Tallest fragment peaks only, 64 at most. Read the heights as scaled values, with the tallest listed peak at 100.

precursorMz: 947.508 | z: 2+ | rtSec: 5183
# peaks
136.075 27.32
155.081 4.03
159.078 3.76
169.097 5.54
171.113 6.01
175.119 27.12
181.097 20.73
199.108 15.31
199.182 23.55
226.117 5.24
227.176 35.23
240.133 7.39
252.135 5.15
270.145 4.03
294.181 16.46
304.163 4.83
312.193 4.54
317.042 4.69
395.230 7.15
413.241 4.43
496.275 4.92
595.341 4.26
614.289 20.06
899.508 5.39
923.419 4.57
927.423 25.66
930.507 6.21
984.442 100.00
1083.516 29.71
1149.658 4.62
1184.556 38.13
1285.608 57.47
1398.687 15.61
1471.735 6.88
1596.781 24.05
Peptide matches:
1. LIAPTLTTVGPTDFYER	90%
Mods: none
Elemental formula: C87H136N20O27
Calculated monoisotopic mass: 1892.9884 Da
Bonds covered: 11 of 16
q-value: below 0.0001
Explained peaks: 136.08 is immonium Y; 155.08 is GP internal; 169.10 is AP internal; 171.11 is PT-CO internal; 175.12 is y1; 181.10 is PT-H2O internal; 199.11 is PT internal; 199.18 is a2; 227.18 is b2; 252.14 is APT-H2O internal; 270.15 is APT internal; 294.18 is PTL-H2O internal; 304.16 is y2; 312.19 is PTL internal; 413.24 is PTLT internal; 614.29 is y4; 927.42 is y7; 984.44 is y8; 1083.52 is y9; 1184.56 is y10; 1285.61 is y11; 1398.69 is y12; 1596.78 is y14

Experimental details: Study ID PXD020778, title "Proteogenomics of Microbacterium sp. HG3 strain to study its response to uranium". Species sampled: Microbacterium sp. Sample conditions: strain: HG3. Digested with trypsin. MS instrument: Q Exactive HF.